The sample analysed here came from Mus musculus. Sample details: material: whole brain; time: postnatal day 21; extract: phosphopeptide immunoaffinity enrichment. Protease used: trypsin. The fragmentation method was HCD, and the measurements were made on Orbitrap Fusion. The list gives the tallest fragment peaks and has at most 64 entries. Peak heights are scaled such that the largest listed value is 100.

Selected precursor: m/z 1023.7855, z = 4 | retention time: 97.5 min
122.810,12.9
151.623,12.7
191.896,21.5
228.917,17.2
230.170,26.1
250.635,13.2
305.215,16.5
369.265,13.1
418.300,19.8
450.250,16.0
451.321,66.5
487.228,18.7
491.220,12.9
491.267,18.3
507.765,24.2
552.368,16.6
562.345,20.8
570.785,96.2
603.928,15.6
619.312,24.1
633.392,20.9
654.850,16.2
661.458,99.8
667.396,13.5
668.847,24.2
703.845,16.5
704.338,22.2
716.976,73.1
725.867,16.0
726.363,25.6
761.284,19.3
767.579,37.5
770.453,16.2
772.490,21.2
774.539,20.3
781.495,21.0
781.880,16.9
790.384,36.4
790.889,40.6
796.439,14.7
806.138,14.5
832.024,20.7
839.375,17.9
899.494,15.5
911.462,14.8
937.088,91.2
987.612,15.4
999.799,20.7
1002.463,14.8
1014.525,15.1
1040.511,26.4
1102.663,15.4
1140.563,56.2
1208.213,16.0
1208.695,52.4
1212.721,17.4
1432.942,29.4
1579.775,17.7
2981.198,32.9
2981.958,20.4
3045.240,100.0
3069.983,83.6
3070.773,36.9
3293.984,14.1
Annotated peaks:
451.321 y1 +K(tmtpro)
661.458 y3 +PL
774.539 y4 +L
603.928 y5 2+ +K(tmtpro)
1432.942 y7 +PE
716.976 y7 2+
781.495 y8 2+ +E
832.024 y9 2+ +T
937.088 y11 2+ +PL
987.612 y12 2+ +T
1102.663 y14 2+ +ET
1208.213 y16 2+ +PN
418.300 b1 +(tmtpro)-I
633.392 b3 +TN
770.453 b4 +H
899.494 b5 +E
450.250 b5 2+
1014.525 b6 +D
507.765 b6 2+
839.375 b12 2+
772.490 y8-H2O 2+
1140.563 b8-H3PO4
570.785 b8-H3PO4 2+
619.312 b9-H3PO4 2+
668.847 b10-H3PO4 2+
725.867 b11-H3PO4 2+
1579.775 b12-H3PO4
790.384 b12-H3PO4 2+
305.215 intact tag
726.363 b11-H3PO4 2+ 13C
790.889 b12-H3PO4 2+ 13C
Likeliest peptide: (tmtpro)-ITNHEDGS(ph)PVNEPNETTPLTEPEK(tmtpro)LPLK(tmtpro) (prob. 0.99)
Formula: C158[13C]21H291N38[15N]6O61P | Precursor mass error: -3.8 ppm | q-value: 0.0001 | Precursor neutral mass: 4091.113 Da